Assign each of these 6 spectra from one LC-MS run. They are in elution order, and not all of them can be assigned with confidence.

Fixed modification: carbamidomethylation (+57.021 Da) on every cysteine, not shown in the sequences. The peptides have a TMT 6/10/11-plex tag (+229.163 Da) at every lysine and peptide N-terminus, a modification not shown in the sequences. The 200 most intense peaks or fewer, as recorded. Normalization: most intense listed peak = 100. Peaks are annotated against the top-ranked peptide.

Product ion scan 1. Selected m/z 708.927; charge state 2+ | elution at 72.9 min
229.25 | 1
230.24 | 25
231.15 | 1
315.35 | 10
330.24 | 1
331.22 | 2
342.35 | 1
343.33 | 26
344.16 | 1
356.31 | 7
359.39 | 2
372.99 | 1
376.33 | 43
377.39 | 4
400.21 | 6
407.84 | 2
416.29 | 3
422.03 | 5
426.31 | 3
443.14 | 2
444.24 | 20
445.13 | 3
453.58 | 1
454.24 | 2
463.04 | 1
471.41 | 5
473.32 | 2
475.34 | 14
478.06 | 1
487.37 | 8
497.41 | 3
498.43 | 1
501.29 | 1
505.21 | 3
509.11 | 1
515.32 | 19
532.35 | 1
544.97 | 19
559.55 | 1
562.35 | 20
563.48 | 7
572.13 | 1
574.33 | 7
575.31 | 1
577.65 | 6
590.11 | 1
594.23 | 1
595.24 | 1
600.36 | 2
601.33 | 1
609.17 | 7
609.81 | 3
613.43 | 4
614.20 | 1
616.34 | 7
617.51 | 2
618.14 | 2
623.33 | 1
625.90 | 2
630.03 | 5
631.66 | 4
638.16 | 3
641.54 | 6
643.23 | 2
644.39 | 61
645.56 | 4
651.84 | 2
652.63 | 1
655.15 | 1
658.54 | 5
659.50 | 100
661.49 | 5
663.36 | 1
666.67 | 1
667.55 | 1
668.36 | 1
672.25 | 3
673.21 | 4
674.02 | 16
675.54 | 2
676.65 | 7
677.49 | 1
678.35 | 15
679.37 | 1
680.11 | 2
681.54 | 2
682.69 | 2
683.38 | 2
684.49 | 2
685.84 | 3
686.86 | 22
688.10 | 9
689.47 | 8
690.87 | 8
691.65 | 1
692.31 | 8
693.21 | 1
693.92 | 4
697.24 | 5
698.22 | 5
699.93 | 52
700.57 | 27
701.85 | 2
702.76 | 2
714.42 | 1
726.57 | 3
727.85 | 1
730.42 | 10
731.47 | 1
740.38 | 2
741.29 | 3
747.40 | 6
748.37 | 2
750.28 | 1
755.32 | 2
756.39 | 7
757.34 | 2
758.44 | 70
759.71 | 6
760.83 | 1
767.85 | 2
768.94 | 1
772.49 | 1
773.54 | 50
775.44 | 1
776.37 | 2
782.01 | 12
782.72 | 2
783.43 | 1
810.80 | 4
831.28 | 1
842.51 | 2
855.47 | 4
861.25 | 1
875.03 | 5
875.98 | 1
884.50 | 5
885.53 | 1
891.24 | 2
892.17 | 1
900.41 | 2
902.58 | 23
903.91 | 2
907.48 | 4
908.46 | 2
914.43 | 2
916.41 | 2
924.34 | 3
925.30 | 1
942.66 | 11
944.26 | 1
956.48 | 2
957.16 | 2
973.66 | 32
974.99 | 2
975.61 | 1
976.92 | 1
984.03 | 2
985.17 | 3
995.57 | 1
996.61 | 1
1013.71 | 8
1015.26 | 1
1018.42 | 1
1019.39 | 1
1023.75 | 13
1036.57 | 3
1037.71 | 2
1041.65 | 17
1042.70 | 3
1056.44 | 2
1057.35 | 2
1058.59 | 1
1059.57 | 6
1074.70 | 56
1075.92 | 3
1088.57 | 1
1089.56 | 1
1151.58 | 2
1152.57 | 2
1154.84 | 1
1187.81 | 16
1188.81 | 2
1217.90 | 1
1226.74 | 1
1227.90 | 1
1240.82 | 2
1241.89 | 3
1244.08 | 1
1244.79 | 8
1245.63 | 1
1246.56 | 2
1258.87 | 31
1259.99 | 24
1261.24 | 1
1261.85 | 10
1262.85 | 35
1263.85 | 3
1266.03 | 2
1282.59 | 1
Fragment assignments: 376.33 (y1); 475.34 (y2); 562.35 (y3); 659.50 (y4); 773.54 (y5); 902.58 (y6); 973.66 (y7); 1074.70 (y8); 343.33 (b1); 444.24 (b2); 515.32 (b3); 644.39 (b4); 758.44 (b5); 855.47 (b6); 942.66 (b7); 1041.65 (b8); 641.54 (y4-H2O); 884.50 (y6-H2O); 426.31 (b2-H2O); 497.41 (b3-H2O); 740.38 (b5-H2O); 315.35 (a1); 416.29 (a2); 487.37 (a3); 699.93 (precursor-H2O++); 377.39 (y1 M+1); 445.13 (b2 M+1); 498.43 (b3-H2O M+1); 563.48 (y3 M+1); 645.56 (b4 M+1); 885.53 (y6-H2O M+1); 1042.70 (b8 M+1)
Call: LTAENPSVK
Conf.: almost certain, 99%
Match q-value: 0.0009
Taxon: Paratrimastix pyriformis

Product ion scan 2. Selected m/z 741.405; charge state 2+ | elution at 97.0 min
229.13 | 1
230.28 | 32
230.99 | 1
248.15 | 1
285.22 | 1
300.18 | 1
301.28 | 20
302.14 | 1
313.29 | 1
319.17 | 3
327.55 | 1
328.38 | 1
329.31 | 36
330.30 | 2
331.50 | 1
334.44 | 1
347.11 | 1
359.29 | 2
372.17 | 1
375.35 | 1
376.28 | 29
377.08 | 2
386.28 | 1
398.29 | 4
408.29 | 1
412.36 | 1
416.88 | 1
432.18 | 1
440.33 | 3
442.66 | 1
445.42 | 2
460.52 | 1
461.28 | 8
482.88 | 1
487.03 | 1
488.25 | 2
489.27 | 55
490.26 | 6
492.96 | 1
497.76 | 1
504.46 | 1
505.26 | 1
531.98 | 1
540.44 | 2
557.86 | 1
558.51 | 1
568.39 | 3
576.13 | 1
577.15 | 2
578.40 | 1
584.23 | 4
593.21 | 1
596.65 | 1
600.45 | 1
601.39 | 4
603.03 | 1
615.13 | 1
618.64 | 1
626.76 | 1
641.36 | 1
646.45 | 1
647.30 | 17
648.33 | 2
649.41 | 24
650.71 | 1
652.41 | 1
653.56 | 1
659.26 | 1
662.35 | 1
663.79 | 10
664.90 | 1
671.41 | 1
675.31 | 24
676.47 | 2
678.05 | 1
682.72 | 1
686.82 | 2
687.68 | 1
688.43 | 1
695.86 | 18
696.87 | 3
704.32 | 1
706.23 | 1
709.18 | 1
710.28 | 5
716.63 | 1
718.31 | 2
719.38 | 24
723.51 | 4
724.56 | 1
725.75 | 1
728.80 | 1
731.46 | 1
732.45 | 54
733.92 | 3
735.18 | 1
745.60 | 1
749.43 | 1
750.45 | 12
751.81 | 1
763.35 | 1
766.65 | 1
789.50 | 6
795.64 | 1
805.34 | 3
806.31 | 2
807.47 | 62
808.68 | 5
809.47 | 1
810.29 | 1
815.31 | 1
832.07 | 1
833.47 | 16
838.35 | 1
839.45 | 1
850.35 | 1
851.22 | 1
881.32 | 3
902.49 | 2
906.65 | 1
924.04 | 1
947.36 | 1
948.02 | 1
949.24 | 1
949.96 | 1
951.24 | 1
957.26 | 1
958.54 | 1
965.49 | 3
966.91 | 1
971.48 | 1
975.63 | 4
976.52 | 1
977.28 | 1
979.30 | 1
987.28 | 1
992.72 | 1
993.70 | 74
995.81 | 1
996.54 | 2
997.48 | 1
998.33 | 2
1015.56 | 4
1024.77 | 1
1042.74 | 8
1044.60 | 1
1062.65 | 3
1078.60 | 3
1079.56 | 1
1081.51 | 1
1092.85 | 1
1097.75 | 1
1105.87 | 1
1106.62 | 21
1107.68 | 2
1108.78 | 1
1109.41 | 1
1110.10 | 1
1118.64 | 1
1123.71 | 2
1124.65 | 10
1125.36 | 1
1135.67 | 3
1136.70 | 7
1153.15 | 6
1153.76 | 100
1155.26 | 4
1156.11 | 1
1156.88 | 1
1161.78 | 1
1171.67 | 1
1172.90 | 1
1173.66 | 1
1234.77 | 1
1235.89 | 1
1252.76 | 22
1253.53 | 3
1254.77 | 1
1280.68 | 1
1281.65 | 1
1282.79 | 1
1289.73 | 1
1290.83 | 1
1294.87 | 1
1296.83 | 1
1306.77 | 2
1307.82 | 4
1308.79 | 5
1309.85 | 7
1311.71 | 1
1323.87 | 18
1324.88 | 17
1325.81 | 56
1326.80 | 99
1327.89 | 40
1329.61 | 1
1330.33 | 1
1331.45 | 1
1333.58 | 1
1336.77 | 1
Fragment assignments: 376.28 (y1); 649.41 (y3); 750.45 (y4); 807.47 (y5); 993.70 (y6); 1153.76 (y7); 329.31 (b1); 489.27 (b2); 675.31 (b3); 833.47 (b5); 1106.62 (b7); 789.50 (y5-H2O); 1135.67 (y7-H2O); 301.28 (a1); 461.28 (a2); 647.30 (a3); 965.49 (a6); 1078.60 (a7); 377.08 (y1 M+1); 490.26 (b2 M+1); 676.47 (b3 M+1); 1107.68 (b7 M+1)
Call: VCWGTCLK
Conf.: almost certain, 99%
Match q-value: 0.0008

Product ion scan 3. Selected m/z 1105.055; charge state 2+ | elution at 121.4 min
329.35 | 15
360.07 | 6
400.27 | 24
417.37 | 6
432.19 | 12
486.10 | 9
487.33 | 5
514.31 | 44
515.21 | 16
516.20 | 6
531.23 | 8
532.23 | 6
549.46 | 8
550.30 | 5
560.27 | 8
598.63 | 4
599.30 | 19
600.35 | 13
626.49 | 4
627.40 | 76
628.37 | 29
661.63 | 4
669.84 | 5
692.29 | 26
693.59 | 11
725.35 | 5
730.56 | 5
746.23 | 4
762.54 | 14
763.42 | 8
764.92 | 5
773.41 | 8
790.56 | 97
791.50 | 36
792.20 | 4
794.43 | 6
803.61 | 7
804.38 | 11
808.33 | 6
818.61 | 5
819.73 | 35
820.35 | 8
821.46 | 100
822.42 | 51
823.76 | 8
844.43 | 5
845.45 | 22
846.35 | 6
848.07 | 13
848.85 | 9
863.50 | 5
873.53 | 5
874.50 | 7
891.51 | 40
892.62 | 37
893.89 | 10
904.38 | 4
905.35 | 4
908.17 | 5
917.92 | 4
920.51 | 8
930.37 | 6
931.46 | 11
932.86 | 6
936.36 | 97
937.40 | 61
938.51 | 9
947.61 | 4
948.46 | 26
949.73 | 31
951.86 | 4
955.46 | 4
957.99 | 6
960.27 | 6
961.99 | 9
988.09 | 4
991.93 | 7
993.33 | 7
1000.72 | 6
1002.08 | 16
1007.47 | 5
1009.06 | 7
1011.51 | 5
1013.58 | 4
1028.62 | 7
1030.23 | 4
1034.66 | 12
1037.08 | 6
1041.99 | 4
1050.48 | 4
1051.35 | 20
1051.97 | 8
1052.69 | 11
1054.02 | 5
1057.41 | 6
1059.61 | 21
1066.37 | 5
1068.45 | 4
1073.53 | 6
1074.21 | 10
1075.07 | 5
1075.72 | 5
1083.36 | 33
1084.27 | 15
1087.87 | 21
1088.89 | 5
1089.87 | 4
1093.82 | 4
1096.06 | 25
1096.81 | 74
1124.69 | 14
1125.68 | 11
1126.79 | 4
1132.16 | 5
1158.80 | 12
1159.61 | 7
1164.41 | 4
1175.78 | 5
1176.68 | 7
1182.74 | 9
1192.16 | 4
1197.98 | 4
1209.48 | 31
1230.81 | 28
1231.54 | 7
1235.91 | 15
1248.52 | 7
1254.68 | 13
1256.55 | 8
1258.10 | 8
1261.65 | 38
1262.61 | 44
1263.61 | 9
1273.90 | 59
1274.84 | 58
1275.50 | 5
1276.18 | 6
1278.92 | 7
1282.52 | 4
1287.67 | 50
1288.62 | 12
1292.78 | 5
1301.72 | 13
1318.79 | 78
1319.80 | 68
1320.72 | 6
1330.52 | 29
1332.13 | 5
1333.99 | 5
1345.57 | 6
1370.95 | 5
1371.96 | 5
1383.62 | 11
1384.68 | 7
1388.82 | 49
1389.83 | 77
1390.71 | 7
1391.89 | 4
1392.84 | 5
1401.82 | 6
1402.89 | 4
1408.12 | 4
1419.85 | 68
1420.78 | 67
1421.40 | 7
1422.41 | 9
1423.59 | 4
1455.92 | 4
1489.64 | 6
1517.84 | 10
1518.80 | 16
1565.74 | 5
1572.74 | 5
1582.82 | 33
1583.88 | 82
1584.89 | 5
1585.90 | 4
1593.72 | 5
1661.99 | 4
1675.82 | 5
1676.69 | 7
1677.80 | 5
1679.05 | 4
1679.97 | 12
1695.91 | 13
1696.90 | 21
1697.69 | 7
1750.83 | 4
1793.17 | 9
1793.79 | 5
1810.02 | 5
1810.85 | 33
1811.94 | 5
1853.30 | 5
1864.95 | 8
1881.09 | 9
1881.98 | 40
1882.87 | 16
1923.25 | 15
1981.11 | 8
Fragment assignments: none
Call: no reliable match

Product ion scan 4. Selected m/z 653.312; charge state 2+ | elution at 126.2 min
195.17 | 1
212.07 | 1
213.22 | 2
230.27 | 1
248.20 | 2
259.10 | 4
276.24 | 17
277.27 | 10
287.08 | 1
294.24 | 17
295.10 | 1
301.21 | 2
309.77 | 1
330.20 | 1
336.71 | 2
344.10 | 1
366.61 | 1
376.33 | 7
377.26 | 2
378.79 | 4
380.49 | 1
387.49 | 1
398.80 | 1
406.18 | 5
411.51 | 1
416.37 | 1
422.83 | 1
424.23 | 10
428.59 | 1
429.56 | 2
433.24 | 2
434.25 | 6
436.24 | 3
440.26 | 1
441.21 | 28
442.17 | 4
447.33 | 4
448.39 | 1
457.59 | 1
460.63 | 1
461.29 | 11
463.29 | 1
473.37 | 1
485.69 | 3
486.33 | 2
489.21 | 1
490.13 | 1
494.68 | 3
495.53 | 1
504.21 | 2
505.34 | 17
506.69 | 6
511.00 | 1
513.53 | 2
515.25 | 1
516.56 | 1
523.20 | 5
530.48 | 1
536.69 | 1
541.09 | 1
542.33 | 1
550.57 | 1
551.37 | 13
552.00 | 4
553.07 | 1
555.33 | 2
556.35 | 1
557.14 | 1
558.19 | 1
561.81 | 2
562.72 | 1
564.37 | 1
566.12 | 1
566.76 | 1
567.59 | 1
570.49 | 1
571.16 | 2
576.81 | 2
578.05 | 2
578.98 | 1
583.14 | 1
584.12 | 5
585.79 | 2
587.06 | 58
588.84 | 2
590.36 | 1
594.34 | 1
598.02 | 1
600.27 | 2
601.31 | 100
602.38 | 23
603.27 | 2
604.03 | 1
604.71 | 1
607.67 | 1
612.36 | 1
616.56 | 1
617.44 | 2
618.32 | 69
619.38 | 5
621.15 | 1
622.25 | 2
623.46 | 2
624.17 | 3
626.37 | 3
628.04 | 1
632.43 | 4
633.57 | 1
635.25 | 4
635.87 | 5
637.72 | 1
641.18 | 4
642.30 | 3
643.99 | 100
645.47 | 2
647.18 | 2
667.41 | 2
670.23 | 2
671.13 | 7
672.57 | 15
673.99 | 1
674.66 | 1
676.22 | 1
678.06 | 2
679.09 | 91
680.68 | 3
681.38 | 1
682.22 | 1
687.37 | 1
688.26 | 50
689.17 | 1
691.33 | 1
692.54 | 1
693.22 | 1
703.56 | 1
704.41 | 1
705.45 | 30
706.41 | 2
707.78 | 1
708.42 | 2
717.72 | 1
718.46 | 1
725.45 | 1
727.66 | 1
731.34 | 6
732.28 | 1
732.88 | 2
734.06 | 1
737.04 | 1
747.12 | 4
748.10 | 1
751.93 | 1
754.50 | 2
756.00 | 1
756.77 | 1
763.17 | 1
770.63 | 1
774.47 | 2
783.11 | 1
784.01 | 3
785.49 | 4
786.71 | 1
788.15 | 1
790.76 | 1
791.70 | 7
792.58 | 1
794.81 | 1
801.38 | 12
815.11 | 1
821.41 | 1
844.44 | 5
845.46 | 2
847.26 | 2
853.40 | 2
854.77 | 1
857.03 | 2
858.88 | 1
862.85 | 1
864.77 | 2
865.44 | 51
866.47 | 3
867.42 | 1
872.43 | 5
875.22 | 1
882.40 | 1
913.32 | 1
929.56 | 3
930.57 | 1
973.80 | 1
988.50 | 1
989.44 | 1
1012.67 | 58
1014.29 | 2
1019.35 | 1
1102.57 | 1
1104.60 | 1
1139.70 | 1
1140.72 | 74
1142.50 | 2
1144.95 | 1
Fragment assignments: 294.24 (y2); 441.21 (y3); 601.31 (y4); 688.26 (y5); 801.38 (y6); 872.43 (y7); 434.25 (b2); 505.34 (b3); 618.32 (b4); 705.45 (b5); 865.44 (b6); 1012.67 (b7); 1140.72 (b8); 276.24 (y2-H2O); 424.23 (y3-NH3); 670.23 (y5-H2O); 643.99 (precursor-H2O++); 442.17 (y3 M+1); 602.38 (y4 M+1); 619.38 (b4 M+1); 689.17 (y5 M+1); 706.41 (b5 M+1); 866.47 (b6 M+1)
Call: GFALSCFQM(ox)
Conf.: almost certain, 99%
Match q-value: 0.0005
Taxon: Paratrimastix pyriformis

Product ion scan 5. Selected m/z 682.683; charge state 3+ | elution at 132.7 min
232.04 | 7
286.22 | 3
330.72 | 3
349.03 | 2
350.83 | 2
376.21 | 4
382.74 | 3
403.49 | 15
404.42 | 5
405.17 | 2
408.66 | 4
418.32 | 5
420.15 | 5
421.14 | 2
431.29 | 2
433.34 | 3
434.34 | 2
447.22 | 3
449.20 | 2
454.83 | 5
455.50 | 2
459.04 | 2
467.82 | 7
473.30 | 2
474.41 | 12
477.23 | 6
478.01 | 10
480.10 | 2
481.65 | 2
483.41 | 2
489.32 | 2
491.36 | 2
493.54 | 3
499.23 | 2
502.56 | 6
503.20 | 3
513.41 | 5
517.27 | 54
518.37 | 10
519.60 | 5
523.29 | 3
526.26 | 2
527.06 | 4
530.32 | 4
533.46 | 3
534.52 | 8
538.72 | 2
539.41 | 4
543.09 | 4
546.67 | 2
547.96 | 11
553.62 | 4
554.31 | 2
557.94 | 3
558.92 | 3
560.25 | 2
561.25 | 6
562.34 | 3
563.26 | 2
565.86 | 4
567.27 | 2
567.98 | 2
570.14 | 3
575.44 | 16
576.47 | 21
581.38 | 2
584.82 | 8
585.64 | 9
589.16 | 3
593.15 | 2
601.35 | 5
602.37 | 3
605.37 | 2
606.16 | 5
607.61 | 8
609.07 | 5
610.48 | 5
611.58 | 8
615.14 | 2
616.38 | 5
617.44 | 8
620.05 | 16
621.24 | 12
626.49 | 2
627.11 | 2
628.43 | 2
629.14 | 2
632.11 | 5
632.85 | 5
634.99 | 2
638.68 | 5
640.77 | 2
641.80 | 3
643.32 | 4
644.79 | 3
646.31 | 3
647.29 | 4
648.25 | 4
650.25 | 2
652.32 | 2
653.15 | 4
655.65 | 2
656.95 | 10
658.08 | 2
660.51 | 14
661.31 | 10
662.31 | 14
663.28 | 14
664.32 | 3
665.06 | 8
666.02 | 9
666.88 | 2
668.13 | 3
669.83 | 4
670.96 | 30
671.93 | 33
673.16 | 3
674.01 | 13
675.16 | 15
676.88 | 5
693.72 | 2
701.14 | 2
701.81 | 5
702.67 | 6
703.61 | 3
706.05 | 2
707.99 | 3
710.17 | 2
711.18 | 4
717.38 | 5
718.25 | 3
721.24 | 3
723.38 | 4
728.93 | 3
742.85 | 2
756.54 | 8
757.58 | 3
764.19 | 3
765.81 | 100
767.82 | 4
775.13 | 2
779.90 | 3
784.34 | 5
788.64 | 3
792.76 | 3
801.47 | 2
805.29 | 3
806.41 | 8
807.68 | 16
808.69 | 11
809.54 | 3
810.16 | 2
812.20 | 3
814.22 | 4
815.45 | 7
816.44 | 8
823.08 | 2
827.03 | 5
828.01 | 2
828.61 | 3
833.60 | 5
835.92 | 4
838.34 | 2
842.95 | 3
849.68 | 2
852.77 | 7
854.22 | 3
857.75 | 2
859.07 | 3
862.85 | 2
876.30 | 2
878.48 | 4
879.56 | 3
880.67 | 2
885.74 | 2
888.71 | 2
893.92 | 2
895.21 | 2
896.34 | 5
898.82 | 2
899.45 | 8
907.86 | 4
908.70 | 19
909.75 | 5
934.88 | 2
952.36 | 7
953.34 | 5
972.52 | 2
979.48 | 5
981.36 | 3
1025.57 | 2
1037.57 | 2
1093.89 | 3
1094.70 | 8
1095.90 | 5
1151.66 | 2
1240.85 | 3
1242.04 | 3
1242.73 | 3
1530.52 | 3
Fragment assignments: 517.27 (y5); 660.51 (b4); 807.68 (b5); 908.70 (b6); 1094.70 (b8); 547.96 (b8++); 1151.66 (b9); 576.47 (b9++); 620.05 (b10++); 765.81 (b12++); 662.31 (y6-H2O); 663.28 (y6-NH3); 675.16 (b11-H2O++); 756.54 (b12-H2O++); 518.37 (y5 M+1); 664.32 (y6-NH3 M+1); 909.75 (b6 M+1)
Call: LAFVFTGQ(deam)GSQYPGMGR
Conf.: more likely than not, 75%
Next best: LAFVFTGQGSQ(deam)YPGMGR - less likely, 20%
The peaks do not settle the modification site.
Taxon: Paratrimastix pyriformis

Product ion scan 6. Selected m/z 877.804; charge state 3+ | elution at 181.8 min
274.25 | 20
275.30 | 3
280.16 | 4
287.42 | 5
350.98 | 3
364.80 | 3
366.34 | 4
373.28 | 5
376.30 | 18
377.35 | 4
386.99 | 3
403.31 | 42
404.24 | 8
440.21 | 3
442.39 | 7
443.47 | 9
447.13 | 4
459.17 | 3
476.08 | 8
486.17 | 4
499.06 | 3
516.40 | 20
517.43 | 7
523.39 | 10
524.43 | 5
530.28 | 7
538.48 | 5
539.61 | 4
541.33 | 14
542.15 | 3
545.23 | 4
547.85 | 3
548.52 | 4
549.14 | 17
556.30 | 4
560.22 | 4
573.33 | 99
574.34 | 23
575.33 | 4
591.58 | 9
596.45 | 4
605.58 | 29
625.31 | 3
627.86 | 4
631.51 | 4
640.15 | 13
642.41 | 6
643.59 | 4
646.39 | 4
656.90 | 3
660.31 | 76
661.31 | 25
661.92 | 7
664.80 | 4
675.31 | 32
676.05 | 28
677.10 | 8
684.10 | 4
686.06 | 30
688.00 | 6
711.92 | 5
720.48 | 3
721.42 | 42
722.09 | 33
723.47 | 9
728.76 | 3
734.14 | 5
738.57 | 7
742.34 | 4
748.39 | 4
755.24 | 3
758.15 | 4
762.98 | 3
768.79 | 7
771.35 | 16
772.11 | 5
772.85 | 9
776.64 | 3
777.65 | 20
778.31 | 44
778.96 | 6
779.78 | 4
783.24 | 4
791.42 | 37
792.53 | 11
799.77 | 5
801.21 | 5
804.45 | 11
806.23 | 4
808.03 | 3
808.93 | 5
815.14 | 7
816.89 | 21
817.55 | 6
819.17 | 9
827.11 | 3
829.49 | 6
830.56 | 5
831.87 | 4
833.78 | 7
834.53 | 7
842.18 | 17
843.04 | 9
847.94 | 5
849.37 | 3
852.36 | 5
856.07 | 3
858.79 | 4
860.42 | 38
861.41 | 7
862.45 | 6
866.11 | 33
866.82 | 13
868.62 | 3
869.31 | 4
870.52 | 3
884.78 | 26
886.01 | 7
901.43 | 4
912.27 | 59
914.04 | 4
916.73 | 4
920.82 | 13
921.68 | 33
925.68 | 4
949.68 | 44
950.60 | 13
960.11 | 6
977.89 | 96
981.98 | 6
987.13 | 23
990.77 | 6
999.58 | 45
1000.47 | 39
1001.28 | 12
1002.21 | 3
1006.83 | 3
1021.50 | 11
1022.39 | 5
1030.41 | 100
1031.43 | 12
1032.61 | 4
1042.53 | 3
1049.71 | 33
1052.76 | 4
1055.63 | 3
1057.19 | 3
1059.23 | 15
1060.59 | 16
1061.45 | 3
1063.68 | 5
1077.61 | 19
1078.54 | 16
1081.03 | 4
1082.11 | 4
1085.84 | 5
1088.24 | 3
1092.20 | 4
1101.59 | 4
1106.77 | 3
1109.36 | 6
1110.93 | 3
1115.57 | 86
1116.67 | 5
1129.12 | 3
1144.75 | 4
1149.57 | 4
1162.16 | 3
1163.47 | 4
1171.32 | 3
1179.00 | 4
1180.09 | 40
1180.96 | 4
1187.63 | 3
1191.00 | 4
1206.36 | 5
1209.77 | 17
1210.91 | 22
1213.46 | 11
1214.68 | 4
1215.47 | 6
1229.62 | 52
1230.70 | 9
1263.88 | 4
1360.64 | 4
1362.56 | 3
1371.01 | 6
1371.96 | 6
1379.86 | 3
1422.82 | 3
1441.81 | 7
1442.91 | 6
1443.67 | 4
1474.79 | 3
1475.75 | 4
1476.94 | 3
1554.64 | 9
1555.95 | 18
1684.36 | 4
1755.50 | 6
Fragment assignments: 274.25 (y2); 403.31 (y3); 516.40 (y4); 573.33 (y5); 660.31 (y6); 791.42 (y7); 949.68 (y9); 816.89 (y15++); 442.39 (b2); 541.33 (b3); 771.35 (b5); 884.78 (b6); 999.58 (b7); 1209.77 (b9); 605.58 (b9++); 777.65 (b12++); 842.18 (b13++); 920.82 (b15++); 1030.41 (b17++); 1115.57 (b19++); 1180.09 (b20++); 1229.62 (b21++); 1060.59 (y10-H2O); 523.39 (b3-H2O); 912.27 (b15-H2O++); 1049.71 (b18-H2O++); 404.24 (y3 M+1); 517.43 (y4 M+1); 542.15 (b3 M+1); 574.34 (y5 M+1); 661.31 (y6 M+1); 792.53 (y7 M+1); 950.60 (y9 M+1); 1061.45 (y10-H2O M+1)
Call: VIVTEIDPICALQ(deam)ASMSGLEVR
Conf.: more likely than not, 80%

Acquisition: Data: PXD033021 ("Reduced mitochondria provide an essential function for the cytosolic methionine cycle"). Species of origin: Paratrimastix pyriformis. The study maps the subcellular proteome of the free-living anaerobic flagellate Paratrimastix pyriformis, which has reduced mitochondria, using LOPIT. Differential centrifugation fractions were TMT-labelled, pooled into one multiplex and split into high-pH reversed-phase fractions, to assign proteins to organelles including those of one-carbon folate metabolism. The sample: material: cells; tmt channels: differential centrifugation subcellular fractions (LOPIT). Proteolytic enzyme: trypsin. The peptide ions were fragmented by CID; the mass spectrometer was Orbitrap Fusion. Fragments were measured at unit resolution, so match them within 0.5 m/z.